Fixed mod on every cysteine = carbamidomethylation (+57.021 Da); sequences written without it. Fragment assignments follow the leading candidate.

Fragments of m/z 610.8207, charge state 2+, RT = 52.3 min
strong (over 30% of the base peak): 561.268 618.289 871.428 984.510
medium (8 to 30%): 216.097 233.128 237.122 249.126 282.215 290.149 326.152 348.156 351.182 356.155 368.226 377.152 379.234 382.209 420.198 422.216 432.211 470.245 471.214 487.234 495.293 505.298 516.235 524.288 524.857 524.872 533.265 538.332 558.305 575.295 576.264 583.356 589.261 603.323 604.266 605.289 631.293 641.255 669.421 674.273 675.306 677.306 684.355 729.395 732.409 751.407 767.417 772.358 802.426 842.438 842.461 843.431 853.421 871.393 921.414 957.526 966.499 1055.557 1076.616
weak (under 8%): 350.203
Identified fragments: 237.122: y2, 350.203: y3, 290.149: b3, 561.268: b6, 618.289: b7, 675.306: b8, 772.358: b9, 871.428: b10, 984.510: b11, 1055.557: b12, 853.421: b10-H2O, 966.499: b11-H2O, 843.431: a10, 348.156: int AFE
Call: AAFEAAGGPVLAF
How sure: 99%
Alternative assignments: nothing close
Precursor error: +2.6 ppm | Explained intensity: 38% | Bonds covered: 8 of 12 | Protein's organism: Caulobacter vibrioides | Measured neutral mass: 1219.627 Da

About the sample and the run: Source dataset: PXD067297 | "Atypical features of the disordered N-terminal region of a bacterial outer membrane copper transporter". In terms of species, the sample is from Caulobacter vibrioides NA1000. Recorded for this sample: strain: NA1000; medium: PYE. The peptides result from digestion with trypsin. Instrument for these spectra: timsTOF Pro.